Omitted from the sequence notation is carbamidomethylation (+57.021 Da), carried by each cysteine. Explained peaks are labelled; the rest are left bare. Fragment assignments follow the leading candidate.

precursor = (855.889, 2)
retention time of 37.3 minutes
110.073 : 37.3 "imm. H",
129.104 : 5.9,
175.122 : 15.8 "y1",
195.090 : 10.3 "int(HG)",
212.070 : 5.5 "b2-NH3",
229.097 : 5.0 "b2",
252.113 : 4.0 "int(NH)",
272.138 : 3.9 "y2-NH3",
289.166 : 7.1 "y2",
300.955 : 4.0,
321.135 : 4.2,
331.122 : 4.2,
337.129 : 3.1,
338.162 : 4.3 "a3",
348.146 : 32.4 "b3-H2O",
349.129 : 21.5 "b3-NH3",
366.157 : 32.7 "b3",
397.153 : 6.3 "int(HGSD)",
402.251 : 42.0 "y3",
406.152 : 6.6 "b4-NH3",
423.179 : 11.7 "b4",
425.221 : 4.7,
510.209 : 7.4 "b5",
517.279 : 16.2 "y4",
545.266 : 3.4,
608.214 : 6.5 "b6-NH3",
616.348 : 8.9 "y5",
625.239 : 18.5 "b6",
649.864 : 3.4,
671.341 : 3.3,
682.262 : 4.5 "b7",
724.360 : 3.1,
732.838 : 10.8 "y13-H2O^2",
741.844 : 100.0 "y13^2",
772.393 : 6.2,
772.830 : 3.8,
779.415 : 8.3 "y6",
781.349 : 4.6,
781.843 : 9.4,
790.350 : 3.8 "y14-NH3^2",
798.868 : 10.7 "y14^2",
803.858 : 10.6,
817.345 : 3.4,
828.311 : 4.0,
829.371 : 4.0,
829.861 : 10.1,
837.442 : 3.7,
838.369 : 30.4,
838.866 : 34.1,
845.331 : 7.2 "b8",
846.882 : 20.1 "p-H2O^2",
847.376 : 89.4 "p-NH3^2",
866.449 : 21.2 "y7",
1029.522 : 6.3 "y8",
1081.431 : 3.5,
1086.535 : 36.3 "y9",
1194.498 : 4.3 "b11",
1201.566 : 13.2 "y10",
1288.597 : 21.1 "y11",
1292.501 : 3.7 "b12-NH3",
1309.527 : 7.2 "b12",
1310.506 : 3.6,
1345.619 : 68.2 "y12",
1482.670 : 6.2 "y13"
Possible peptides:
- NNHGSDGYSYVDLNR [confident]
Elemental formula: C71H103N23O27
Calculated monoisotopic mass: 1709.7394 Da
Explained intensity: 81%
Bonds covered: 14 of 14
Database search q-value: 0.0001
Protein match: Aspartyl/glutamyl-tRNA(Asn/Gln) amidotransferase subunit B (gatB, A0AAW9JTS0)
Location: 130-144
Neutral mass: 1709.763 Da

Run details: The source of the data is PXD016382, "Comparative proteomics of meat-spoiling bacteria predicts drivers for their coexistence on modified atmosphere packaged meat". Peptides were generated by digestion with trypsin. Which instrument and fragmentation? Q Exactive HF-X and HCD.